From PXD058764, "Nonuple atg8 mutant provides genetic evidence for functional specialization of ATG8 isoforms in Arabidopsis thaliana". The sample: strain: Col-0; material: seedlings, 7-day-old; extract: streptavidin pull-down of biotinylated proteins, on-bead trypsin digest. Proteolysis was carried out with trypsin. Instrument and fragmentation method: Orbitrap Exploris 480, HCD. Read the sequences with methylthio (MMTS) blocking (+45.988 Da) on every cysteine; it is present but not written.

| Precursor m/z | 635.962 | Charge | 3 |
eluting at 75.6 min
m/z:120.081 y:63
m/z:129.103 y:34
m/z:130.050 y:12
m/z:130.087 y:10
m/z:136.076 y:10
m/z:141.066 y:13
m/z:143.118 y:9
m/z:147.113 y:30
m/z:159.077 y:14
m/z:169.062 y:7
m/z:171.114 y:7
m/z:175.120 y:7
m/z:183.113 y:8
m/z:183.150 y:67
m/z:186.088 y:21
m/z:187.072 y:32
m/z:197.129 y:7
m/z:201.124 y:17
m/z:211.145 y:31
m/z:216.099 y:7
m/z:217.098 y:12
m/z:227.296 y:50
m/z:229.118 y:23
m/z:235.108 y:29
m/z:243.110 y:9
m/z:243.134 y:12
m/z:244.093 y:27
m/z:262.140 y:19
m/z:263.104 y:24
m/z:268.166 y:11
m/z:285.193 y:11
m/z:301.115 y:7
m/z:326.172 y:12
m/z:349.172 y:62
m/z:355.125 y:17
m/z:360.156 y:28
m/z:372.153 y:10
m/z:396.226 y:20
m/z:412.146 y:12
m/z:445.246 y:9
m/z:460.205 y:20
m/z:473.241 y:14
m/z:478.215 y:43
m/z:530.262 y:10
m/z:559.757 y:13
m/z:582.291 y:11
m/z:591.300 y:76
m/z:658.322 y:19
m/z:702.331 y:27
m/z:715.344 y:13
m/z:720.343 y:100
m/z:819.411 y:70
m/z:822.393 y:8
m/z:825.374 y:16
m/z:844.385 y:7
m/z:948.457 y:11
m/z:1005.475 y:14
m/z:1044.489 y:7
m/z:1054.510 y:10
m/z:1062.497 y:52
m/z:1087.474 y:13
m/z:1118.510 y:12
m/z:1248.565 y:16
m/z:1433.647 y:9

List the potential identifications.
FDPIGQGEGGEVELESDK
Assignment confidence: confident, 99%

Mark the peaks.
720.34 = y6, 591.30 = y5, 819.41 = y7, 183.15 = int. PI-CO, 120.08 = immonium F, 349.17 = y3, 1062.50 = y10, 478.22 = y4, 129.10 = y1-H2O, 187.07 = int. GE, 211.15 = int. PI, 147.11 = y1, 235.11 = a2, 360.16 = b3, 244.09 = int. GEG, 702.33 = y6-H2O, 263.10 = b2, 229.12 = int. EV, 186.09 = int. GQ, 460.21 = y4-H2O, 396.23 = int. PIGQ, 658.32 = b6, 262.14 = y2, 201.12 = int. EV-CO, 1248.57 = y12, 1005.48 = y9, 159.08 = int. GE-CO, 473.24 = b4, 715.34 = b7, 1087.47 = b11, 326.17 = int. DPI, 243.13 = int. EL, 582.29 = int. PIGQGE, 268.17 = int. PIG, 948.46 = y8, 530.26 = b5, 372.15 = int. GQGE, 130.09 = y1-NH3, 1433.65 = y14, 445.25 = a4, 143.12 = int. IG-CO, 243.11 = int. GQG, 822.39 = y16²⁺, 169.06 = int. GE-H2O, 844.39 = b8, 171.11 = int. IG, 1044.49 = y10-H2O, 301.12 = int. GEGG

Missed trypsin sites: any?
No missed cleavages.

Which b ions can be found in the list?
b2, b3, b4, b5, b6, b7, b8 and b11.